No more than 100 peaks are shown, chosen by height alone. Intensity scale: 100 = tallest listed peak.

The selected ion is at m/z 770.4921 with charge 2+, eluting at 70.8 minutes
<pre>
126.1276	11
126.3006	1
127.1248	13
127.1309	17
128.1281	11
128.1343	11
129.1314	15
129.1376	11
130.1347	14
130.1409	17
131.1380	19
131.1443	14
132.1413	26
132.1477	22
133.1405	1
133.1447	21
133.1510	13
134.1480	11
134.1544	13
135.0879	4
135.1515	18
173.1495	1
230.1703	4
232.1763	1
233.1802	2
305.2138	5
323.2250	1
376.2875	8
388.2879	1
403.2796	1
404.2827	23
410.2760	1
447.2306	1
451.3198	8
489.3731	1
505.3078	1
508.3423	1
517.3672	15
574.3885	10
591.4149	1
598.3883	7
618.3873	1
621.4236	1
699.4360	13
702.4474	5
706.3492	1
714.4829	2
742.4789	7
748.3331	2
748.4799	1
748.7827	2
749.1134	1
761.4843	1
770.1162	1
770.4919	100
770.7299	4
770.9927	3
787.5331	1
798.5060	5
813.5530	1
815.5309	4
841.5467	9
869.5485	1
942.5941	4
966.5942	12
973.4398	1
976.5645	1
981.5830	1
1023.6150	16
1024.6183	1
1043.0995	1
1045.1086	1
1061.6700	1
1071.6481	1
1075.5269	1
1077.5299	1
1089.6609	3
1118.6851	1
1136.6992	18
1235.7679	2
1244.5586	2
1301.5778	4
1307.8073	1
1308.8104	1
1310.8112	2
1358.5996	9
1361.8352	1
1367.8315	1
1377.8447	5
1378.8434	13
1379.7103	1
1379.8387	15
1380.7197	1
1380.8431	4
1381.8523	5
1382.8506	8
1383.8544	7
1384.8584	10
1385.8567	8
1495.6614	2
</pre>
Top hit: [TMTpro]-VLGPAVTFK[TMTpro], very high
Error: +1.0 ppm
Explained intensity: 78%
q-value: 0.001
Source protein: Receptor-type tyrosine-protein phosphatase N2 (Ptprn2, P80560)
Measured neutral mass: 1538.970 Da
Order taken from the database: none
Ion assignments:
mz,ion
770.4919,prec^2
132.1413,reporter
404.2827,b1
132.1477,reporter
133.1447,reporter
131.1380,reporter
135.1515,reporter
1136.6992,y8
127.1309,reporter
130.1409,reporter
1023.6150,y7
129.1314,reporter
517.3672,b2
131.1443,reporter
130.1347,reporter
134.1544,reporter
699.4360,y3
133.1510,reporter
127.1248,reporter
966.5942,y6
134.1480,reporter
128.1281,reporter
128.1343,reporter
126.1276,reporter
129.1376,reporter
574.3885,b3
841.5467,b6
376.2875,a1
451.3198,y1
598.3883,y2
742.4789,b5
798.5060,y4
305.2138,tag ion
942.5941,b7
1089.6609,b8
770.9927,prec^2 M+1
714.4829,a5
813.5530,a6
761.4843,prec-H2O^2
133.1405,reporter
1071.6481,b8-H2O
489.3731,a2
1024.6183,y7 M+1
1061.6700,a8
1118.6851,y8-H2O
869.5485,y5

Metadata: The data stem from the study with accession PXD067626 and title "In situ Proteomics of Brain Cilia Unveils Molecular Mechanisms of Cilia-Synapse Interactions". The analysed material came from Mus musculus. Recorded for this sample: extract: streptavidin-enriched biotinylated proteins; fraction: fraction 11. Peptides were generated by digestion with trypsin. MS2 fragmentation method: HCD.